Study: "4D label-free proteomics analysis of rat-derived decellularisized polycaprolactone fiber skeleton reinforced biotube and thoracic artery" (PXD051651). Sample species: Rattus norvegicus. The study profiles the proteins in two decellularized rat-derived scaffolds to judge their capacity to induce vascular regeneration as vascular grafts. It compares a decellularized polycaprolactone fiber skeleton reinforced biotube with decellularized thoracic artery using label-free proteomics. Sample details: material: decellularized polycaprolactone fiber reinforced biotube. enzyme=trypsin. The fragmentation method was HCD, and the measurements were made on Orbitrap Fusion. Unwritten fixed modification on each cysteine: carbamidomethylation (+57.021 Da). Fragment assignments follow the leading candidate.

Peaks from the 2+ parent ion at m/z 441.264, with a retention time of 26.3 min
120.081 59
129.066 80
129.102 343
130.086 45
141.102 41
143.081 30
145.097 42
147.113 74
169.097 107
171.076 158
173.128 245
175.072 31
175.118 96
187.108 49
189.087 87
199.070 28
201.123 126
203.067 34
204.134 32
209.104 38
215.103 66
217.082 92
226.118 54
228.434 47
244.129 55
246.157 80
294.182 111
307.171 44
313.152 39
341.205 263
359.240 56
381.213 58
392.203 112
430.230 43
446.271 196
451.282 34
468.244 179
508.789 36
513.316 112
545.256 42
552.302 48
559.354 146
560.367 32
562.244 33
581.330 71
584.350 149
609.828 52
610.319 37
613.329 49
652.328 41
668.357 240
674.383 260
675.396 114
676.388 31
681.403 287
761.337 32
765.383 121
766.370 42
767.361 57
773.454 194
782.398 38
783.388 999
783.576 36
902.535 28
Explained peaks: y1 +R 175.118, y4 +IQP 513.316, y5 +A 584.350, y6 +P 681.403, y6++ 341.205, b2 +SL 201.123, a2 173.128
Interpretation: SLPAIQPR (90%)
Mods: none
Cleavages seen: 4 of 7
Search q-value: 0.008
Protein match: Plasmalemma vesicle-associated protein (Plvap, Q9WV78)
Location: 391-398
Stretches of unproven order: S1-L2, I5-P7